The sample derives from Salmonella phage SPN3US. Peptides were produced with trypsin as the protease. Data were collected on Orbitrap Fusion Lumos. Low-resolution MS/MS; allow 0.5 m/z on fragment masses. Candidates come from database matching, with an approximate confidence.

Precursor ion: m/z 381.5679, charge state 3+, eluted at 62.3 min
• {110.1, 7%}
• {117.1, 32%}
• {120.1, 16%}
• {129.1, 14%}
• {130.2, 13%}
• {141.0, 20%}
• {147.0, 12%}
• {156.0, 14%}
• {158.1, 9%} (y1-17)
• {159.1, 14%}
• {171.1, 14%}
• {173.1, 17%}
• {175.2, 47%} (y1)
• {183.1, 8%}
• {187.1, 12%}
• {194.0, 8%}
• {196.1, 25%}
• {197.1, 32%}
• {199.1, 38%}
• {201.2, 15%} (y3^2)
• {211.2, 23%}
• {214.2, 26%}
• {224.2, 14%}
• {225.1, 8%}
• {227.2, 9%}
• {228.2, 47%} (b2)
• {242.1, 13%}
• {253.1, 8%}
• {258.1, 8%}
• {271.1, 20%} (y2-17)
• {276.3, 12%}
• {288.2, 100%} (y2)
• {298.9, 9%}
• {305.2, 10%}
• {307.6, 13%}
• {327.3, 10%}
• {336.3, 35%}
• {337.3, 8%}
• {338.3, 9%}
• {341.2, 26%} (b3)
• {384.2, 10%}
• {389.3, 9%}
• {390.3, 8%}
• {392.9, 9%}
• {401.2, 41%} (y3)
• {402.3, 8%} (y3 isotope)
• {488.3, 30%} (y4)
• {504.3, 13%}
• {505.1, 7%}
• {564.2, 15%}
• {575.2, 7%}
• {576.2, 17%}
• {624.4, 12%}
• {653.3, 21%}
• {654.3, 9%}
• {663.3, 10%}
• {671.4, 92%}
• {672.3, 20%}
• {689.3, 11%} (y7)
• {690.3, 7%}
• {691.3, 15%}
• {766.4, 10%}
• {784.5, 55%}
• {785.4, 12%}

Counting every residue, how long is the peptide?
Number of residues: 11.

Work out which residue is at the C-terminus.
R, that is, arginine.

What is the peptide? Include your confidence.
VQLLGSGSILR (prob. 99%)

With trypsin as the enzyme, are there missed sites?
No, none.

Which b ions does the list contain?
b2 and b3.